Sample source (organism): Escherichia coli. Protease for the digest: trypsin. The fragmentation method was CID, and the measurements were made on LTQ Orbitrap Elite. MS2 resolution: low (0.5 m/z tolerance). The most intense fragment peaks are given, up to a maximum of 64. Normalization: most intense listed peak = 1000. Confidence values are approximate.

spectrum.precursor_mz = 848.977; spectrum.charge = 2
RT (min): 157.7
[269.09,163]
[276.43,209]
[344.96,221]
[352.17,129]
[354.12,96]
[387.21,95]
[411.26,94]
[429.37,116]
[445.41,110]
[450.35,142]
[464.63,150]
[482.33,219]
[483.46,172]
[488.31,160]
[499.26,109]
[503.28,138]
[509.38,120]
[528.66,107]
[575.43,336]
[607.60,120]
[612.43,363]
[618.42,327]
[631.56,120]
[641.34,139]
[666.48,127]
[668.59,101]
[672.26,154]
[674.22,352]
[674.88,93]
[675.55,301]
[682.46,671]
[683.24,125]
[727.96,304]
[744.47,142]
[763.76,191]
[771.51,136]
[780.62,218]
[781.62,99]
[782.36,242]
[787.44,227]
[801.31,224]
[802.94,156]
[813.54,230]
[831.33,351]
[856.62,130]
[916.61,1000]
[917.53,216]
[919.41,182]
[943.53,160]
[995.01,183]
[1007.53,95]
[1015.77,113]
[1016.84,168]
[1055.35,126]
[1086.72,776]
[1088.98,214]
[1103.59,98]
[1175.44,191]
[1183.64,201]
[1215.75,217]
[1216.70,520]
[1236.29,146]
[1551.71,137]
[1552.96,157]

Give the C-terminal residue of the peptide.
Lysine (K).

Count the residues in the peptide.
A total of 15 residues.

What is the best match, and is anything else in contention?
{"[-17.0265]-QIEKEAVEIVSEVLK": 0.99}

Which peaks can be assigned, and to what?
- y_4, 488.31
- y_5, 575.43
- y_7, 787.44
- y_8, 916.61
- y_9, 1015.77
- y_10, 1086.72
- y_11, 1215.75
- b_3, 354.12
- b_4, 482.33
- b_6, 682.46
- y_13-H2O 2+, 727.96
- y_8 13C, 917.53